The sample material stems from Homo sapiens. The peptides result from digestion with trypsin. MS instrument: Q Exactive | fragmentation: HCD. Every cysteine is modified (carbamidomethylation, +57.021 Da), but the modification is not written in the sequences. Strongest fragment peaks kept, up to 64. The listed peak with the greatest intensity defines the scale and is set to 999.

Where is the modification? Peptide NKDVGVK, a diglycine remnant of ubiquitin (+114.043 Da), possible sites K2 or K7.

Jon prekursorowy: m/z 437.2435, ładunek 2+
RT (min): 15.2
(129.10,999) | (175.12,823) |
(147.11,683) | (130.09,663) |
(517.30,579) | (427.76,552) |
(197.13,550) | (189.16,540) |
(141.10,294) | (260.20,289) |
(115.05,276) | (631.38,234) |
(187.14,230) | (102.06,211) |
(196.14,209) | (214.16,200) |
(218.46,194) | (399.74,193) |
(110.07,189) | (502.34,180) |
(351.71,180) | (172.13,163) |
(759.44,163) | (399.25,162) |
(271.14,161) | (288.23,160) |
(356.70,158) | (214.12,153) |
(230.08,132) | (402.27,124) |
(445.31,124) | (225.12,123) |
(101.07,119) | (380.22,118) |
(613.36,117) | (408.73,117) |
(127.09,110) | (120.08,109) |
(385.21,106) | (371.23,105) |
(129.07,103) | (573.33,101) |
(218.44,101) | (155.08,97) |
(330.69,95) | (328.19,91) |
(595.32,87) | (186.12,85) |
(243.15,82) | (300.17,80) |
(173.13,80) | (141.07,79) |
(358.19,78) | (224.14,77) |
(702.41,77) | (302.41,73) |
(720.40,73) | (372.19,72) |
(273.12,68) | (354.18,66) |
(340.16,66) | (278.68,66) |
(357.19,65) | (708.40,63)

Answer: K2 (NK(gg)DVGVK). The signal assigned to y1 at 147.11, y4 at 402.27 and y5 at 517.30 is compatible with K2 and not with K7.

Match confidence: 0.98
Fragment annotation:
129.10 y1-18
147.11 y1
130.09 y1-17
517.30 y5
759.44 y6
402.27 y4
380.22 y6^2+
340.16 b2-17
357.19 b2